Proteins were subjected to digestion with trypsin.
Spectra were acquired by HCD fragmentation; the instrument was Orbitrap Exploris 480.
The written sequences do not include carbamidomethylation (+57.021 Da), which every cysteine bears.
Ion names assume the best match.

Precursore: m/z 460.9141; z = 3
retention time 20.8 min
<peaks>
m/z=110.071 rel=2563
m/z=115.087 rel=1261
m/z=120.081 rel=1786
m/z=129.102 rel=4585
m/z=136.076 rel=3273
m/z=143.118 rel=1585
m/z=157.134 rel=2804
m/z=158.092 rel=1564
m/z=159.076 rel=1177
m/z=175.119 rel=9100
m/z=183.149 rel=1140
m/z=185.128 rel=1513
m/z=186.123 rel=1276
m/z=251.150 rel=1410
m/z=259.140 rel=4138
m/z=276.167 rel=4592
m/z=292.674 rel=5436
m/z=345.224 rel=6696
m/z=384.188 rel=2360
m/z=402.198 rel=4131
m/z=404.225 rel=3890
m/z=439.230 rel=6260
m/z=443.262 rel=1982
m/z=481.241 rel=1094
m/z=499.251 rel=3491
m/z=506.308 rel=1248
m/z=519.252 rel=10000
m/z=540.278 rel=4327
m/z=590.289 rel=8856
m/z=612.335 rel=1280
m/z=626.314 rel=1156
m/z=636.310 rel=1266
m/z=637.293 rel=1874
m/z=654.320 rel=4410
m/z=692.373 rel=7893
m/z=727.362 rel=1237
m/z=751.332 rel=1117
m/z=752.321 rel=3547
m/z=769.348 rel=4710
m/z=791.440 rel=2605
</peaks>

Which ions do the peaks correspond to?
175.119 [y1 +R], 276.167 [y2 +T], 404.225 [y3 +Q], 519.252 [y4 +D], 590.289 [y5 +A], 185.128 [b2 +AL], 506.308 [b5 +LHA], 692.373 [b7 +GE], 791.440 [b8 +V], 158.092 [y1-NH3], 259.140 [y2-NH3], 157.134 [a2], 251.150 [int. LH], 110.071 [Imm-H]

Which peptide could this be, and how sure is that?
ALLHAGEVADQTR
Reliability: near certain, 99%

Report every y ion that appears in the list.
y1, y2, y3, y4 and y5.